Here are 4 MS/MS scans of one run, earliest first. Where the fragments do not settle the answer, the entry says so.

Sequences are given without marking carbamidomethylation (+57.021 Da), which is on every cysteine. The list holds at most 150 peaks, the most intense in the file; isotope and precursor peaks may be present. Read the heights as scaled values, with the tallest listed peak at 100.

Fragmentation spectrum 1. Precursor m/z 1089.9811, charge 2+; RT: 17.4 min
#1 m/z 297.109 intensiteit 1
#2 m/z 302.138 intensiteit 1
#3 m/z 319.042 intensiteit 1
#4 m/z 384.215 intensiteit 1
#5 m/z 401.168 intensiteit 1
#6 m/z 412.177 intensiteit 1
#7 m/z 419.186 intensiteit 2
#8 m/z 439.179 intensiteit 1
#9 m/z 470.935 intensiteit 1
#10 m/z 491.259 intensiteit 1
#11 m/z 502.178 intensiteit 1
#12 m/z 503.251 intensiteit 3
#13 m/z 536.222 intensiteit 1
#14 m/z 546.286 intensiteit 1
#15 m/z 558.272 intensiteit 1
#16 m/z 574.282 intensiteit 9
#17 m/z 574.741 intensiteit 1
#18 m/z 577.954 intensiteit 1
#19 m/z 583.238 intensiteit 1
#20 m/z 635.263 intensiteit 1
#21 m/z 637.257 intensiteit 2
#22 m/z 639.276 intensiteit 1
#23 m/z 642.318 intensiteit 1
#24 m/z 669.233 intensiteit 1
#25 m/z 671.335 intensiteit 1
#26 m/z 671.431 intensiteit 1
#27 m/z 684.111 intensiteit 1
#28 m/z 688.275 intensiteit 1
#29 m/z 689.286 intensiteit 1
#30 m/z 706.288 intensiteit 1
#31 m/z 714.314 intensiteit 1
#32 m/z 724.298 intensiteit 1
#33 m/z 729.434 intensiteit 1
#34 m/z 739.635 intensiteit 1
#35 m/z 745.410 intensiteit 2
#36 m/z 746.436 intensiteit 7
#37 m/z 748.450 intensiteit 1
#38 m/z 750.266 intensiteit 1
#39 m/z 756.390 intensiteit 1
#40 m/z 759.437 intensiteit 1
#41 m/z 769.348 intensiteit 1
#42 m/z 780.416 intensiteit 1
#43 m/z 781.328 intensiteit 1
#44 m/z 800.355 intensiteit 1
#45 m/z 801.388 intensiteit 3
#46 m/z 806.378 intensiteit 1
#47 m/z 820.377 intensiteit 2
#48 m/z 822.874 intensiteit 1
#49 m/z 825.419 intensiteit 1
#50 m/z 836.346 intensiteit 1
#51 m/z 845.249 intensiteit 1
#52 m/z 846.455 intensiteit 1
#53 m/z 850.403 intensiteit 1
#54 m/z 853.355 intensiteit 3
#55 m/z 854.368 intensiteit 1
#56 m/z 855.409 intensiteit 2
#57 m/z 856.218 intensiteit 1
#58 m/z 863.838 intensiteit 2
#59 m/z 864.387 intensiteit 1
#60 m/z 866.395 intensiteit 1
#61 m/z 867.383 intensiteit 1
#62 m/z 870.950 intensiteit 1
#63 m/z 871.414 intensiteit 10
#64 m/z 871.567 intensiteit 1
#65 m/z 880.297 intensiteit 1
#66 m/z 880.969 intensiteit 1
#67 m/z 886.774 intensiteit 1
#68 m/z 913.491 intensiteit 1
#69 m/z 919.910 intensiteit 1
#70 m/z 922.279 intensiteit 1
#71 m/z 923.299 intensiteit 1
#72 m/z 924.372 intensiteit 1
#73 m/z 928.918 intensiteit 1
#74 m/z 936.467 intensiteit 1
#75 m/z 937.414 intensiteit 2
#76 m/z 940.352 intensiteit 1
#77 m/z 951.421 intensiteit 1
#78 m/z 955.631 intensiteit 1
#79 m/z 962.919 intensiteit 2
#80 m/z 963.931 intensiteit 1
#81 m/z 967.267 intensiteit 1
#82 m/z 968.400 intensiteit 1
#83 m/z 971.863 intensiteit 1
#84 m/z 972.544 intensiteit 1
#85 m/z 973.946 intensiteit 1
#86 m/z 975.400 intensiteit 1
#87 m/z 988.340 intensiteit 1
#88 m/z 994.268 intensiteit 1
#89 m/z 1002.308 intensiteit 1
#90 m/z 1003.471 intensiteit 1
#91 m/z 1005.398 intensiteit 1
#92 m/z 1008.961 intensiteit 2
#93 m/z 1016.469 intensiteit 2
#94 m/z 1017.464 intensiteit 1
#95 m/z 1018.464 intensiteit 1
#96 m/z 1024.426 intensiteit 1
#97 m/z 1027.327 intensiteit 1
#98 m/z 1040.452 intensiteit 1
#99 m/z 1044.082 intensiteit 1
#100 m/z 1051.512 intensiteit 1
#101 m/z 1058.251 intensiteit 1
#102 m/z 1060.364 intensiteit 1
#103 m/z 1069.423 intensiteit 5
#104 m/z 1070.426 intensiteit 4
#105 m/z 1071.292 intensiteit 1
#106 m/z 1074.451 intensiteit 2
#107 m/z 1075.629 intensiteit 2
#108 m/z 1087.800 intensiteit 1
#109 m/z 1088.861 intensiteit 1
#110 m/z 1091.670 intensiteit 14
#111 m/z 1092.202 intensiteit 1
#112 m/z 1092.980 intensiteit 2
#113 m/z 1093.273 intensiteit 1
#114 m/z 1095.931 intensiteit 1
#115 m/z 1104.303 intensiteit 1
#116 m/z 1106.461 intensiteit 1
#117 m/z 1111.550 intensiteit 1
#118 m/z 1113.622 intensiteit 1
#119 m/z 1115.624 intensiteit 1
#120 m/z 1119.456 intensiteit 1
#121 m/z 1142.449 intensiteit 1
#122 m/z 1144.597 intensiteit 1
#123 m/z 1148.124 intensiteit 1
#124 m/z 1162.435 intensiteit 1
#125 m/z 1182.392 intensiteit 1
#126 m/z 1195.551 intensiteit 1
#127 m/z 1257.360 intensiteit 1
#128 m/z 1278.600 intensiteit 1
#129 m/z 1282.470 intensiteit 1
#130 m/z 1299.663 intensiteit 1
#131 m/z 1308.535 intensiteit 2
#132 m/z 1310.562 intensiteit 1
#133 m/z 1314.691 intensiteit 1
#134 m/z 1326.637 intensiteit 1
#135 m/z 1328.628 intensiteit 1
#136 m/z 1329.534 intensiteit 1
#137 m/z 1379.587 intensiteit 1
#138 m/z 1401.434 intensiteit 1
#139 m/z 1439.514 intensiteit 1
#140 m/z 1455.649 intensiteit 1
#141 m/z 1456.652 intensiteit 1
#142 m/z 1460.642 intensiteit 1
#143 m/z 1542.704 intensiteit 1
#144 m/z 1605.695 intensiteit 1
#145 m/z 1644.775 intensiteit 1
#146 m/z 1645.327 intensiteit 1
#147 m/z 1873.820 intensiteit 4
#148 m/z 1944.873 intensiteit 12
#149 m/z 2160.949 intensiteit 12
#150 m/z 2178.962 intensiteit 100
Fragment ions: no ion series assigned
Assignment: not identified
Measured neutral mass: 2177.948 Da

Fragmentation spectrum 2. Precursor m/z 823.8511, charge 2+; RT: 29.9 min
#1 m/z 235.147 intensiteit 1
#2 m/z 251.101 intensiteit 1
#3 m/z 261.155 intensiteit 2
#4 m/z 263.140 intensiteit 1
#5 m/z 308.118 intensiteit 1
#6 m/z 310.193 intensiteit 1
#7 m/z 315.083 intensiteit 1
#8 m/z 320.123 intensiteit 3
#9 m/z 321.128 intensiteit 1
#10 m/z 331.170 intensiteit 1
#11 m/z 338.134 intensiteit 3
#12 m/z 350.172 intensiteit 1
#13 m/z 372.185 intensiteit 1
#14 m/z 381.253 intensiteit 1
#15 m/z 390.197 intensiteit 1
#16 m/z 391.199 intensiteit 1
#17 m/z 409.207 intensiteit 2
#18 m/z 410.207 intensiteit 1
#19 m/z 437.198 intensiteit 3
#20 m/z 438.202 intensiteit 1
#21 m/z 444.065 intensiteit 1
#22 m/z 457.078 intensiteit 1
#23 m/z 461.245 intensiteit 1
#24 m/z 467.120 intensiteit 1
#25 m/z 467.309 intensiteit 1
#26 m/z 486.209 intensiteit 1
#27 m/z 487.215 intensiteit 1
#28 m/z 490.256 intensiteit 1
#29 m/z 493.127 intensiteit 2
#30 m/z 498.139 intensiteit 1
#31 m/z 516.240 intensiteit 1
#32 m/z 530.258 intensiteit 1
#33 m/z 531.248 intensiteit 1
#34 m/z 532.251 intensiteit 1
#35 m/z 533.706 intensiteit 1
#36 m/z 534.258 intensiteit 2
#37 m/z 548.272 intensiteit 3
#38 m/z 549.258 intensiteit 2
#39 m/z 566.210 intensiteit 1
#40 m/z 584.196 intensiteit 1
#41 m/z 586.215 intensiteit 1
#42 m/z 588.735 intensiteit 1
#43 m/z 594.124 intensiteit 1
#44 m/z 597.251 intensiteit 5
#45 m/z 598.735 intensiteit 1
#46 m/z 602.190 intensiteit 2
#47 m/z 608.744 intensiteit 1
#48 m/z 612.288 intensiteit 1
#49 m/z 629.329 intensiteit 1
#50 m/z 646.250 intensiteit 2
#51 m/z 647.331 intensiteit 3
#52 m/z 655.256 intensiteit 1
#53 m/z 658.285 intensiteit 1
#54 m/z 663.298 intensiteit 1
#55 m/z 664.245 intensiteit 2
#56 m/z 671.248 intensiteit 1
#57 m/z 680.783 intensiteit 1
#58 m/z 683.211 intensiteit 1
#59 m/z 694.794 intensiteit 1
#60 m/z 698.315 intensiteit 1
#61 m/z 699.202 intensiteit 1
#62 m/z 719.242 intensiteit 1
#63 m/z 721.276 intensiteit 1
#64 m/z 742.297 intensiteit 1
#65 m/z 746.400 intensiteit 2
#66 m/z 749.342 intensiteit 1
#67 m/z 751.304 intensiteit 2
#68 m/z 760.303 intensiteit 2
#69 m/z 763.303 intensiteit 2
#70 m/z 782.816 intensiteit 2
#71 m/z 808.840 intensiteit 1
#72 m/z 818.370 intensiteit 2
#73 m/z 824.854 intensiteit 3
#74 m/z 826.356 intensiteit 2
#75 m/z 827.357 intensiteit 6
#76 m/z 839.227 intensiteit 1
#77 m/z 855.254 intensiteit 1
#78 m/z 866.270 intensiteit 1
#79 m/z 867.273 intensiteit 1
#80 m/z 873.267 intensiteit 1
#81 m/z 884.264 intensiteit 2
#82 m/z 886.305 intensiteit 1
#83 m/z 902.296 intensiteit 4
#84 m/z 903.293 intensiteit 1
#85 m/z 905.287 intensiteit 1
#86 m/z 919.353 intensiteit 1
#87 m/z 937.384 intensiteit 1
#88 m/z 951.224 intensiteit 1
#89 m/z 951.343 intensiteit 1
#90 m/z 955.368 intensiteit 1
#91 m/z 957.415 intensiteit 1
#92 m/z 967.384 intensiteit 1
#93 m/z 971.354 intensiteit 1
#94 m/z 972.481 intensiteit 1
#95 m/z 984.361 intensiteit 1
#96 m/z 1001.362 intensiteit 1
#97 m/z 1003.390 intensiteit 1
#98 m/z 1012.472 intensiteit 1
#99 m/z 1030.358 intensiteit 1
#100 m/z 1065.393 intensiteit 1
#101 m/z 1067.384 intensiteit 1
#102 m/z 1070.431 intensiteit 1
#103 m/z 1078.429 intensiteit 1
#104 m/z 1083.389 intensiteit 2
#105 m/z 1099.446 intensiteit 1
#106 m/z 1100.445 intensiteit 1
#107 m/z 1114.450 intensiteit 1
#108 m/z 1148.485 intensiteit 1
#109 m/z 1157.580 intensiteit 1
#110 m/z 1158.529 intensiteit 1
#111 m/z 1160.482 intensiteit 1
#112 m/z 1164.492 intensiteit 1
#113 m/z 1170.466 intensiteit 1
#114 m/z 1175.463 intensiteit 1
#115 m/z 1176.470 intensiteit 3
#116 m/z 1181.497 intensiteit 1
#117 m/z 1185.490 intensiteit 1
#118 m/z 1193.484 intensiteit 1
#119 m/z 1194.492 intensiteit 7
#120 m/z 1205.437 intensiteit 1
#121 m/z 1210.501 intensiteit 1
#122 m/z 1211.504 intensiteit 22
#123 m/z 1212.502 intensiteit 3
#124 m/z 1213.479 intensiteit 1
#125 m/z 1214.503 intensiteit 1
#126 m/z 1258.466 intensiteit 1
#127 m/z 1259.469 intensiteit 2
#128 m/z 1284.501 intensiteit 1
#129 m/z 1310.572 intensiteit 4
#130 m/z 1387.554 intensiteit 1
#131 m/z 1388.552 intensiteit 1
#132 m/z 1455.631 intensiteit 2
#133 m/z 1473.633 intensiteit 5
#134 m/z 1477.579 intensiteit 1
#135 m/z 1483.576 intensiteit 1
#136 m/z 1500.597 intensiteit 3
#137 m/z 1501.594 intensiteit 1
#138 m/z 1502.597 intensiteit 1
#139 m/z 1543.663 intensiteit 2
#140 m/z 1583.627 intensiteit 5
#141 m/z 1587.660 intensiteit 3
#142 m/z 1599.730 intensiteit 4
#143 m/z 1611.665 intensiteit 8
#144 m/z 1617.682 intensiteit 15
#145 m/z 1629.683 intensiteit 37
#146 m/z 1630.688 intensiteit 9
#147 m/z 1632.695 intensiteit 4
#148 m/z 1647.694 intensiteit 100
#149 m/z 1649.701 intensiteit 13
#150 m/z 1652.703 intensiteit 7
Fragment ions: 261.155 = y2, 320.123 = b3-H2O, 321.128 = b3-H2O+i, 338.134 = b3, 372.185 = y3-H2O, 390.197 = y3, 391.199 = y3+i, 409.207 = a4, 410.207 = a4+i, 437.198 = b4, 438.202 = b4+i, 516.240 = b5-H2O, 530.258 = y5-H2O, 531.248 = y5-NH3, 532.251 = y5-NH3+i, 534.258 = b5, 548.272 = y5, 629.329 = b6-H2O, 647.331 = b6, 746.400 = b7, 884.264 = y8-NH3, 1099.446 = b10, 1193.484 = y11-NH3, 1210.501 = y11, 1483.576 = b14-NH3, 1500.597 = b14, 1501.594 = b14+i, 1502.597 = b14+2i
Assignment: SSYVPLVANDSAENK plus an iron(III) ion in place of three protons (+52.911 Da), site not determined
Confidence in the match: possible, 40%
Close rivals: n/a
Measured neutral mass: 1645.688 Da

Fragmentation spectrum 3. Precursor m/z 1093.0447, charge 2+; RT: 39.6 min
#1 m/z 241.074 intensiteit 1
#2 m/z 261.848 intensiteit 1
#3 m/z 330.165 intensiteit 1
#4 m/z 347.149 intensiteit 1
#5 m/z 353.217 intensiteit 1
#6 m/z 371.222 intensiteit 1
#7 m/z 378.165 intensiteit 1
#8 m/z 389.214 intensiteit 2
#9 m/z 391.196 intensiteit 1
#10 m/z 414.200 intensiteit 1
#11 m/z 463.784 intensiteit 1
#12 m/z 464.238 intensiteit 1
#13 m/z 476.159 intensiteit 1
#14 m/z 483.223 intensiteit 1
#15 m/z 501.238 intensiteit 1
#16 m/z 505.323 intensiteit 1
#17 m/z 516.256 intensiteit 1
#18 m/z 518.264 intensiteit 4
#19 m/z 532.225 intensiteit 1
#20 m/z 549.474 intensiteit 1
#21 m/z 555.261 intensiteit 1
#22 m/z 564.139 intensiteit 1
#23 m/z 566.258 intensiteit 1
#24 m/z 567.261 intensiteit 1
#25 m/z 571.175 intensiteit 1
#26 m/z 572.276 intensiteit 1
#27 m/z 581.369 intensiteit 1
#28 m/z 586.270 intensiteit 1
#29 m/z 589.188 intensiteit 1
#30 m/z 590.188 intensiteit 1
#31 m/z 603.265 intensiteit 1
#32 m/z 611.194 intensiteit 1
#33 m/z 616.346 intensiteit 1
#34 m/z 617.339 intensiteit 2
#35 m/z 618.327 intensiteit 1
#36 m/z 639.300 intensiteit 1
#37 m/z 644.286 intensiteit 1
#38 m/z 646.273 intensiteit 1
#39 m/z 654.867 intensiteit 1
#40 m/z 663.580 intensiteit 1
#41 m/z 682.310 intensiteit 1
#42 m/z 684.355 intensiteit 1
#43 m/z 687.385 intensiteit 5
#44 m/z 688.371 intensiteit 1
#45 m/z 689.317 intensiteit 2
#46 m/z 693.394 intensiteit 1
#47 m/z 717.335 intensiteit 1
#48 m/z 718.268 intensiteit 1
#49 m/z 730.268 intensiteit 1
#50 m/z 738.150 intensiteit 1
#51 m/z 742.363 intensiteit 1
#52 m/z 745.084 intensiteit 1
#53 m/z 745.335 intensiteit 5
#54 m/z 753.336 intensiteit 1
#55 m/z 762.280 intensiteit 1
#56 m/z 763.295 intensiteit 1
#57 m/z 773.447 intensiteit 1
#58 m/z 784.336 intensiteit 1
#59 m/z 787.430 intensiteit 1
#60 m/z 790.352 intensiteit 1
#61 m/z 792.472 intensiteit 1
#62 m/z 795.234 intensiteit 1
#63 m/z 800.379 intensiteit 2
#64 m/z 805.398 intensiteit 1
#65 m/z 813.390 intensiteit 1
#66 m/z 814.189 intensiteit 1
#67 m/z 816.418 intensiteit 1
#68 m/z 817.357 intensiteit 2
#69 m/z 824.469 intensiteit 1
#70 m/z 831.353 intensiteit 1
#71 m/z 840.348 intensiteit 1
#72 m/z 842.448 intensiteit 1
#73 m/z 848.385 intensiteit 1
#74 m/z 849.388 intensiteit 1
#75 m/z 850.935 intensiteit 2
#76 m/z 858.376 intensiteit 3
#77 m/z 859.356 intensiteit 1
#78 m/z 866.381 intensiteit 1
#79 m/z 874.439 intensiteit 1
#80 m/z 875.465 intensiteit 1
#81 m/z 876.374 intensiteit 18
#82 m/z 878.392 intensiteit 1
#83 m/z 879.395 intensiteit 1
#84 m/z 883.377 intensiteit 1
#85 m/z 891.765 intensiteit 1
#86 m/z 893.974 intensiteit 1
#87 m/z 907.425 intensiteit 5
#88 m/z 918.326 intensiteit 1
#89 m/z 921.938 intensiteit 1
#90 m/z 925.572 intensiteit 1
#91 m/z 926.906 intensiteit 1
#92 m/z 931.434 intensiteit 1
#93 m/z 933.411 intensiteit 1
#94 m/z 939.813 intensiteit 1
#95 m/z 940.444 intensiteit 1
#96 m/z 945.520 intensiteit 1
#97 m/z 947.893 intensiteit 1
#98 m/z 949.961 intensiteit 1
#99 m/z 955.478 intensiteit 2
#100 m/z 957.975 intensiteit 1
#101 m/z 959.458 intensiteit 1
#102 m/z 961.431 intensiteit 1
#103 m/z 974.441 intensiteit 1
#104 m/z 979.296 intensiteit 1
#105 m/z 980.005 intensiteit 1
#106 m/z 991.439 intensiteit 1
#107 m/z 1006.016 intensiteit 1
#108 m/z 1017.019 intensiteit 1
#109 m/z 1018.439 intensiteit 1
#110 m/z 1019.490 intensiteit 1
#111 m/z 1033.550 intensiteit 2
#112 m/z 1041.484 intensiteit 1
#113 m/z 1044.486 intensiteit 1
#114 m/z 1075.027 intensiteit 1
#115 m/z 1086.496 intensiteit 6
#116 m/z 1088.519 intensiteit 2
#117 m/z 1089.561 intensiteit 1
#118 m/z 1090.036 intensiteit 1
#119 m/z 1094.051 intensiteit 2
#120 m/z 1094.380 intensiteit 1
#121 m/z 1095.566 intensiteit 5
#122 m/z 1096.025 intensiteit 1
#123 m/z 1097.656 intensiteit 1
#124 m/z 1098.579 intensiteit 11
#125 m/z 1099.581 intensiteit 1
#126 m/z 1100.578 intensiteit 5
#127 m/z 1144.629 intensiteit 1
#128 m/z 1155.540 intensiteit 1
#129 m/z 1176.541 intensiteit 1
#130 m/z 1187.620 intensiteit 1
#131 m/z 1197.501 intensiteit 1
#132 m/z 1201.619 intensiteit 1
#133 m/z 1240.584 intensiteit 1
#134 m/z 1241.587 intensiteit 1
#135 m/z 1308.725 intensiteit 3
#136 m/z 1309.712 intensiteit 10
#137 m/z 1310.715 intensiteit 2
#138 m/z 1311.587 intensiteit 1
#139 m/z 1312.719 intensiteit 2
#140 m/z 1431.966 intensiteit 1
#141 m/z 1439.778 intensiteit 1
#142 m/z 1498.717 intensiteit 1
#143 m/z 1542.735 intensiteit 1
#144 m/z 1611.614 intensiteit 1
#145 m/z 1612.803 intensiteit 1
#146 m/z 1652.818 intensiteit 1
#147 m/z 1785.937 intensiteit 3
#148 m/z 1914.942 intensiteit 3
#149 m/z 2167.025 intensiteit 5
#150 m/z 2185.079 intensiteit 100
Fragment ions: 330.165 = int ITD, 353.217 = b4-H2O, 371.222 = b4, 389.214 = y4, 616.346 = y6, 654.867 = y14²⁺, 687.385 = y7, 717.335 = a8, 745.335 = b8, 848.385 = a9, 849.388 = a9+i, 858.376 = b9-H2O, 876.374 = b9, 907.425 = y19²⁺, 957.975 = y20²⁺, 1086.496 = b11, 1098.579 = y12, 1099.581 = y12+i, 1240.584 = b13, 1241.587 = b13+i, 1308.725 = y14, 1439.778 = y15, 1914.942 = y20
Assignment: GVITDSDGMPLPGASVAVQGGQK at M+1
Confidence in the match: probable, 85%
Close rivals: n/a
Formula: C92H154N26O33S; Explained intensity: 23%; Bonds covered: 9 of 22; Measured neutral mass: 2184.075 Da (M+1 peak)

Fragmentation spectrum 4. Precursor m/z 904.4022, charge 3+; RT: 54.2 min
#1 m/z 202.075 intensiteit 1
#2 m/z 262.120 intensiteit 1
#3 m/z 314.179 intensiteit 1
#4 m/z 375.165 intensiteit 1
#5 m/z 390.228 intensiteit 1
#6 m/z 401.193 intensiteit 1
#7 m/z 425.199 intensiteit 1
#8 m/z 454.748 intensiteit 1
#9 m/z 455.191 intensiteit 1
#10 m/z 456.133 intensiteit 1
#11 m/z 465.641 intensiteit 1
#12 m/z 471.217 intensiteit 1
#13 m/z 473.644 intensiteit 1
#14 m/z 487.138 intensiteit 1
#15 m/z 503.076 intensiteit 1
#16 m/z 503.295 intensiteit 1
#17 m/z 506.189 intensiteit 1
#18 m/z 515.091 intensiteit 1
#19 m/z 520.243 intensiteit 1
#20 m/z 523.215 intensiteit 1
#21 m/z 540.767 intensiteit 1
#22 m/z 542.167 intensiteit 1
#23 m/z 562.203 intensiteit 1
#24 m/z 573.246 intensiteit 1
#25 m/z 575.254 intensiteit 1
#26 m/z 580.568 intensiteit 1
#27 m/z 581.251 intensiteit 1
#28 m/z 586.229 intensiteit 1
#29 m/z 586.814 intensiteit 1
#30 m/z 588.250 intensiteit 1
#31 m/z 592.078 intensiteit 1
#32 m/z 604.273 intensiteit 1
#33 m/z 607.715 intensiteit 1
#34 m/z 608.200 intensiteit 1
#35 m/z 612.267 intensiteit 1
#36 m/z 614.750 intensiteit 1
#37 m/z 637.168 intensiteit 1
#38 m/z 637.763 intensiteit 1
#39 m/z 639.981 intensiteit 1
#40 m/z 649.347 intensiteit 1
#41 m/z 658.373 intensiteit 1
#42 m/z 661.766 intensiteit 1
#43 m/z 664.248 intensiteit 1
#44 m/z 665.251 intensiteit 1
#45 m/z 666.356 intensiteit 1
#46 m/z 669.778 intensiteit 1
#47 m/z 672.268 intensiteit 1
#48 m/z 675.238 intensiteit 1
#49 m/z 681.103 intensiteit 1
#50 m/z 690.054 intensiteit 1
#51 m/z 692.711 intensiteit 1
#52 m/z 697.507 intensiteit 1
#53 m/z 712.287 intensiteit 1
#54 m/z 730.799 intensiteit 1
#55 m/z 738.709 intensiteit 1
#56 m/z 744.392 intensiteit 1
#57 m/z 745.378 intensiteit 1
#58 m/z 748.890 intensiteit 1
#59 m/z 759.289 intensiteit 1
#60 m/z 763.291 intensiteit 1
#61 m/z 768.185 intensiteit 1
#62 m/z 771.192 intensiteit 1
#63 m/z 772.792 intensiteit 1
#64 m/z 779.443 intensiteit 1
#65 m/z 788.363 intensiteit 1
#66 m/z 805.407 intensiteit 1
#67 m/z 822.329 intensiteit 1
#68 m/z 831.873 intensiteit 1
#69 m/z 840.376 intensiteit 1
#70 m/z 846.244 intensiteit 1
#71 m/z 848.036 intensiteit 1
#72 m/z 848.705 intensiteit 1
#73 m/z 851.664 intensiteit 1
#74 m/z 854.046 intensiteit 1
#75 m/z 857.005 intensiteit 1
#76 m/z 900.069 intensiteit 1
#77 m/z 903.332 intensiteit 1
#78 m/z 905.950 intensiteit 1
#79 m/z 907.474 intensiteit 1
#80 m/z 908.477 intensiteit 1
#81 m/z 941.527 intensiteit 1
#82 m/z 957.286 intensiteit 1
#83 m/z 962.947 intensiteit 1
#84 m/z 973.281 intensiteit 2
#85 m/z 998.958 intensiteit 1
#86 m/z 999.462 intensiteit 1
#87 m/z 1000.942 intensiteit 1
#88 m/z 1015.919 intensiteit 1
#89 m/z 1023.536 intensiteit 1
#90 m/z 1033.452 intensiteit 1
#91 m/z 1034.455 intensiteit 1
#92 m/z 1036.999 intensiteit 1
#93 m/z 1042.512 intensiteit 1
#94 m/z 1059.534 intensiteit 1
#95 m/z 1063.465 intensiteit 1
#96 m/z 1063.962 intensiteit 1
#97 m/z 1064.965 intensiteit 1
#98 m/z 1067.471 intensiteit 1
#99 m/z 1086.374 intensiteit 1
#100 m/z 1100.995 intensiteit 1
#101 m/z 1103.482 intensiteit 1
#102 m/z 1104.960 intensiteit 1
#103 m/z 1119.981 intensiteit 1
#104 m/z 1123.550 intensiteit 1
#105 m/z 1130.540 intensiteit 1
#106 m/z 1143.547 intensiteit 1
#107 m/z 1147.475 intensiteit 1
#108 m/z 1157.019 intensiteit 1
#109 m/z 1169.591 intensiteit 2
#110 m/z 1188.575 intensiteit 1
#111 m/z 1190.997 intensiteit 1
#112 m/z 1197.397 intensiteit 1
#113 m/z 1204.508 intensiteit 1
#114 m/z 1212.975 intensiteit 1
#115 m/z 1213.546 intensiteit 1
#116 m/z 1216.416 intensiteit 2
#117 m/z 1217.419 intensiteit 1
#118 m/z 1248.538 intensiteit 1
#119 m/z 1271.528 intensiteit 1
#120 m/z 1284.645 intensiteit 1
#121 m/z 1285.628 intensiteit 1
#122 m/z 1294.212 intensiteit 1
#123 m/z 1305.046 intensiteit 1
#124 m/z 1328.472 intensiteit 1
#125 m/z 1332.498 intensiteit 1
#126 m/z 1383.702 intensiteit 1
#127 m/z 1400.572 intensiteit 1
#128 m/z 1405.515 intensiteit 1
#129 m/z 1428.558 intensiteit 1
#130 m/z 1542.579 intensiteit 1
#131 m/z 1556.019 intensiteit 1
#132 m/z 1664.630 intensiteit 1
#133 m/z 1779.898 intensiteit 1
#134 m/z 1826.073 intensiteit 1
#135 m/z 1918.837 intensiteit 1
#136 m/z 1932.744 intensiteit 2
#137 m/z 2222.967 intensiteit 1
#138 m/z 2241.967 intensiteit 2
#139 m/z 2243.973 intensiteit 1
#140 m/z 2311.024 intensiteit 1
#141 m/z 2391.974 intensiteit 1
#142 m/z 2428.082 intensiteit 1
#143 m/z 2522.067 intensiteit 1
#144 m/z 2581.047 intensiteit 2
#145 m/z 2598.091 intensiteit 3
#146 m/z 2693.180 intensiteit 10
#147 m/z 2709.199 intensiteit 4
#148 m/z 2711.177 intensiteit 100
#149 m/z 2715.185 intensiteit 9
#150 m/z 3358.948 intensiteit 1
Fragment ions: 390.228 = y7²⁺, 454.748 = y8²⁺, 471.217 = b5, 503.295 = y5, 666.356 = y6, 748.890 = y13²⁺, 779.443 = y7, 1063.465 = y18²⁺, 1063.962 = y18²⁺+i, 1169.591 = y10, 1204.508 = y21-H2O²⁺, 1213.546 = y21²⁺, 1284.645 = y11, 1383.702 = y12, 1932.744 = b17, 2222.967 = y19-H2O, 2581.047 = y23-NH3, 2598.091 = y23
Assignment: LGDNADMAM[Oxidation]IELVDFNELYNGGKK with a calcium ion in place of two protons (+37.947 Da) (unlocalised)
Confidence in the match: unlikely, 20%
Close rivals: LGDNADM[Oxidation]AMIELVDFNELYNGGKK with a calcium ion in place of two protons (+37.947 Da) (unlocalised) - unlikely, 20%
The peaks do not settle the modification site.
Measured neutral mass: 2710.185 Da

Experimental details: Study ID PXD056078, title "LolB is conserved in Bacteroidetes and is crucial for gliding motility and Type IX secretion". Organism of origin: Flavobacterium johnsoniae. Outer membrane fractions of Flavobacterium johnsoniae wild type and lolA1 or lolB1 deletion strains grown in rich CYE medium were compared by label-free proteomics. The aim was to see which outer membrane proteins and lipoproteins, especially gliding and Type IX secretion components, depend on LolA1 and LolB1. The protease used was trypsin. Which instrument? timsTOF Pro.